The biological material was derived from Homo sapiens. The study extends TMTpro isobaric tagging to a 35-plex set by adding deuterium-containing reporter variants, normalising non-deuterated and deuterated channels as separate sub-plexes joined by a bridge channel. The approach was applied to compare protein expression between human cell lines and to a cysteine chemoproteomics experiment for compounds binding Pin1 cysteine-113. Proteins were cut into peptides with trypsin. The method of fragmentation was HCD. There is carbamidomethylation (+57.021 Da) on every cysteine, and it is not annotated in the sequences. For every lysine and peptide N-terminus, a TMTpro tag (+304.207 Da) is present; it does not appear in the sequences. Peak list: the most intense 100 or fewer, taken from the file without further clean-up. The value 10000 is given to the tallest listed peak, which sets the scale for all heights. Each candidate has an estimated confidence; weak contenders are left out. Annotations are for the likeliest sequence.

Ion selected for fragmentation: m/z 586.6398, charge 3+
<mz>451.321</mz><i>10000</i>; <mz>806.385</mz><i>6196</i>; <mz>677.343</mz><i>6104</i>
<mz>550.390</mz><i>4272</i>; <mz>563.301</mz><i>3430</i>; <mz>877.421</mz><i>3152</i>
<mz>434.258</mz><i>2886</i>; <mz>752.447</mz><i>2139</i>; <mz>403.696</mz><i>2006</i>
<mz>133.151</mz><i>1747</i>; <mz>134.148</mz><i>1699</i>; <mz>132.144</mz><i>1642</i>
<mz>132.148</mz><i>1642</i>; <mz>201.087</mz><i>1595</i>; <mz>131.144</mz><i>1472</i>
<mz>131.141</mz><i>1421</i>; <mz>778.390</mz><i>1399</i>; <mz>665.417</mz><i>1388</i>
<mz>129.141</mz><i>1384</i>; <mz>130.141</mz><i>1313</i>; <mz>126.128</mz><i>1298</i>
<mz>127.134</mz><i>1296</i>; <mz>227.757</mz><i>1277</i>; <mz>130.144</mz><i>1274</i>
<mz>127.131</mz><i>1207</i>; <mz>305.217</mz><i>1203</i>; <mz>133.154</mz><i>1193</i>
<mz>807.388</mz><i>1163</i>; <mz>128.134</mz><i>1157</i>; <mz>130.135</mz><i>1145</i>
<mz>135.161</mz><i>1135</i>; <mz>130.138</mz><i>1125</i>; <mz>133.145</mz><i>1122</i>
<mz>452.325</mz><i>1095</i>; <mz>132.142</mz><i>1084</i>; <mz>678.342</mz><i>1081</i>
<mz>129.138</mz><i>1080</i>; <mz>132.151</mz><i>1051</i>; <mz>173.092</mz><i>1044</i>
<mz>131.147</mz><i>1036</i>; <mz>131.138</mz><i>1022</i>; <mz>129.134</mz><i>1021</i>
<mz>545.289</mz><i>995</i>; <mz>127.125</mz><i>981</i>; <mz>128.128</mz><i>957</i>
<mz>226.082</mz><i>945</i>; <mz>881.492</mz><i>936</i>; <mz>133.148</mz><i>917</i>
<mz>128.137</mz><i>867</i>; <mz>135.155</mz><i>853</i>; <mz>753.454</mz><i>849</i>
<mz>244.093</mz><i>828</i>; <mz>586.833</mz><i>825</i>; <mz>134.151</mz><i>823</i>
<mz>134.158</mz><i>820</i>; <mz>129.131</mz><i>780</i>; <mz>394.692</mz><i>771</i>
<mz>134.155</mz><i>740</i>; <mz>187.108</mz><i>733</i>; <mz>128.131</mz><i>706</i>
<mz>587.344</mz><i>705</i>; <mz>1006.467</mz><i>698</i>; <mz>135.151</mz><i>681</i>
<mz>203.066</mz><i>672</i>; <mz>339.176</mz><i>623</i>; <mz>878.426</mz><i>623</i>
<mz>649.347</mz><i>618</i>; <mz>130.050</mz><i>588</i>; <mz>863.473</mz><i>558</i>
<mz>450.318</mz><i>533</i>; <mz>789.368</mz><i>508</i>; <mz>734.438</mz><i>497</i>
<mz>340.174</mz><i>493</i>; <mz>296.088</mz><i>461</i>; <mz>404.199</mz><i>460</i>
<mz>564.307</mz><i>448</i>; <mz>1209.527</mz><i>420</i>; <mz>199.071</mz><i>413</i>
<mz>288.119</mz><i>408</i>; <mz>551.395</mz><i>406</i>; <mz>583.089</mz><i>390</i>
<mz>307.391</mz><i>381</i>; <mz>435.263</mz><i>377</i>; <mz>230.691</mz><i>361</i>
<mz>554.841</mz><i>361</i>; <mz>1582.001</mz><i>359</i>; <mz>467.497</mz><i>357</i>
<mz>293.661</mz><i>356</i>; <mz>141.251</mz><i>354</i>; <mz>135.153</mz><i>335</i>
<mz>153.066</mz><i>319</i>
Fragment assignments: 451.321 [y1], 550.390 [y2], 665.417 [y3], 752.447 [y4], 881.492 [y5], 434.258 [b1], 563.301 [b2], 677.343 [b3], 806.385 [b4], 877.421 [b5], 1006.467 [b6], 734.438 [y4-18], 545.289 [b2-18], 789.368 [b4-17], 649.347 [a3], 778.390 [a4], 173.092 [EA-28 internal], 201.087 [EA internal], 203.066 [SD internal], 226.082 [EN-18 internal], 244.093 [EN internal], 288.119 [AES internal], 305.217 [tag ion], 126.128 [tag reporter], 127.125 [tag reporter], 127.131 [tag reporter], 127.134 [tag reporter], 128.128 [tag reporter], 128.131 [tag reporter], 128.134 [tag reporter], 128.137 [tag reporter], 129.131 [tag reporter], 129.134 [tag reporter], 129.138 [tag reporter], 129.141 [tag reporter], 130.135 [tag reporter], 130.138 [tag reporter], 130.141 [tag reporter], 130.144 [tag reporter], 131.138 [tag reporter], 131.141 [tag reporter], 131.144 [tag reporter], 131.147 [tag reporter], 132.142 [tag reporter], 132.144 [tag reporter], 132.148 [tag reporter], 132.151 [tag reporter], 133.145 [tag reporter], 133.148 [tag reporter], 133.151 [tag reporter], 133.154 [tag reporter], 134.148 [tag reporter], 134.151 [tag reporter], 134.155 [tag reporter], 134.158 [tag reporter], 135.151 [tag reporter], 135.153 [tag reporter], 135.155 [tag reporter], 135.161 [tag reporter], 435.263 [b1 M+1], 452.325 [y1 M+1], 551.395 [y2 M+1], 564.307 [b2 M+1], 678.342 [b3 M+1], 753.454 [y4 M+1], 807.388 [b4 M+1], 878.426 [b5 M+1]
Best match: EENEAESDVK
Match confidence: 0.99
Not ruled out: nothing close
Mods: only the fixed ones | Precursor mass error: -0.0 ppm | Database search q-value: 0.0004 | From protein: DNA primase small subunit (PRIM1, P49642) | Precursor neutral mass: 1756.898 Da